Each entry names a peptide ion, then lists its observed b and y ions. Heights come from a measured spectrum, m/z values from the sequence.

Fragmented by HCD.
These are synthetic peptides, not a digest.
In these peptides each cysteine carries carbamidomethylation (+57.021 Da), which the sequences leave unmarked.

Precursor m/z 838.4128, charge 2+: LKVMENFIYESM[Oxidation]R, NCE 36
175.119	287	y1
242.186	999	b2
341.255	733	b3
409.186	204	y3
472.295	72	b4
538.229	100	y4
601.338	78	b5
701.292	326	y5
715.381	23	b6
814.376	202	y6
862.449	68	b7
961.445	147	y7
1075.488	163	y8
1204.530	148	y9
1335.571	196	y10
1434.639	107	y11

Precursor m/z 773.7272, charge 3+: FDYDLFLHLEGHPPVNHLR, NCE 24
175.119	136	y1
263.103	319	b2
416.743	999	y7++
513.783	147	y9++
541.193	153	b4
578.305	80	y10++
634.847	114	y11++
654.277	113	b5
703.376	757	y12++
735.426	166	y6
744.351	437	b12++
759.918	446	y13++
792.878	71	b13++
801.345	72	b6
832.479	451	y7
833.452	635	y14++
889.994	273	y15++
914.429	80	b7
947.508	488	y16++
1016.489	235	b17++
1029.039	406	y17++
1051.488	63	b8
1086.553	194	y18++
1293.615	56	b10
1487.695	183	b12

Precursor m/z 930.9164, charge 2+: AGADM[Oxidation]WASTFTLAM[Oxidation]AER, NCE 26
129.066	9	b2
175.119	110	y1
200.103	28	b3
304.162	63	y2
315.130	73	b4
375.199	138	y3
462.165	201	b5
522.234	172	y4
593.271	369	y5
648.245	263	b6
706.355	193	y6
719.282	322	b7
773.855	98	y13++
806.314	86	b8
807.403	388	y7
831.369	23	y14++
895.398	13	y16++
907.361	42	b9
954.471	374	y8
1054.430	40	b10
1055.519	361	y9
1142.551	999	y10
1155.478	32	b11
1213.588	798	y11
1268.562	32	b12
1339.599	37	b13
1399.667	373	y12
1486.634	9	b14
1546.703	24	y13
1686.714	13	b16

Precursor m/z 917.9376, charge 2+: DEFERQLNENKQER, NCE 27
175.119	17	y1
245.077	1	b2
432.220	2	y3
560.315	2	y4
657.847	18	y10++
674.358	8	y5
677.289	5	b5
795.903	23	y12++
803.401	2	y6
805.348	1	b6
830.882	3	b13++
860.424	77	y13++
918.432	999	b7
1030.528	2	y8
1158.586	3	y9
1161.517	3	b9

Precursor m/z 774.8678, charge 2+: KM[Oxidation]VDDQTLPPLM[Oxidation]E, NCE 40
148.060	105	y1
276.138	47	b2
295.096	638	y2
375.206	58	b3
408.180	85	y3
490.233	57	b4
505.233	345	y4
602.285	999	y5
605.260	78	b5
733.319	38	b6
834.366	103	b7
947.450	116	b8

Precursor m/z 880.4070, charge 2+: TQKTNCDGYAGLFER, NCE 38
175.119	340	y1
230.114	371	b2
304.162	68	y2
358.208	60	b3
451.230	115	y3
459.256	99	b4
564.314	56	y4
621.336	191	y5
692.373	270	y6
765.854	108	y13++
855.436	89	y7
912.457	999	y8
1027.484	291	y9
1187.515	296	y10
1301.558	412	y11
1402.606	503	y12
1530.701	145	y13